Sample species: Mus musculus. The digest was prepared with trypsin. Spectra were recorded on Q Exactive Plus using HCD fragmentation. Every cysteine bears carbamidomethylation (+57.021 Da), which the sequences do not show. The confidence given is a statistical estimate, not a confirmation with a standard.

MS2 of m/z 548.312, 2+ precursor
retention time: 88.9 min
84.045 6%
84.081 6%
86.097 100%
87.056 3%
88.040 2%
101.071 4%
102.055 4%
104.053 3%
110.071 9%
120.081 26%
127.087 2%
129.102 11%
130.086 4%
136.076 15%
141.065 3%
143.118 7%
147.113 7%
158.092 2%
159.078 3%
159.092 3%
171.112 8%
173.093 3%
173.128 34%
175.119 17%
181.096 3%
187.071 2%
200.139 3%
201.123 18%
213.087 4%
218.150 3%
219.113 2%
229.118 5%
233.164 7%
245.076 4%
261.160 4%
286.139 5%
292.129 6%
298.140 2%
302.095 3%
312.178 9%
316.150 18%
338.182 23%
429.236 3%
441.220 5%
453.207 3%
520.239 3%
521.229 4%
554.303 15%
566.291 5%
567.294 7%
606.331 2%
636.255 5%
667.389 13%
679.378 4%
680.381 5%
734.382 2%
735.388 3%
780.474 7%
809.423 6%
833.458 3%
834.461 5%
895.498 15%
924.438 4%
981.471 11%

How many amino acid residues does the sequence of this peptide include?
Residue count: 9.

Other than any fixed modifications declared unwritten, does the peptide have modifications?
Negative.

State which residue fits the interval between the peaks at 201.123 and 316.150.
The step is 115.027; aspartate (D) has residue mass 115.027 and matches it.

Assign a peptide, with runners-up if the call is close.
SLDLLLEHR
Est. probability: 0.99

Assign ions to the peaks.
175.119	y1
312.178	y2
441.220	y3
554.303	y4
667.389	y5
780.474	y6
895.498	y7
201.123	b2
316.150	b3
429.236	b4
158.092	y1-17
298.140	b3-18
173.128	a2
229.118	LD internal
84.045	imm(E-18)
86.097	imm(L/I)
88.040	imm(D)
102.055	imm(E)
110.071	imm(H)

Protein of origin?
ADP-ribose glycohydrolase MACROD1 (Macrod1, Q922B1), residues 248 to 256.

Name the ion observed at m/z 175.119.
That peak, m/z 175.119, is y1: the last residue (R), charge 1+.

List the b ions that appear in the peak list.
b2, b3 and b4.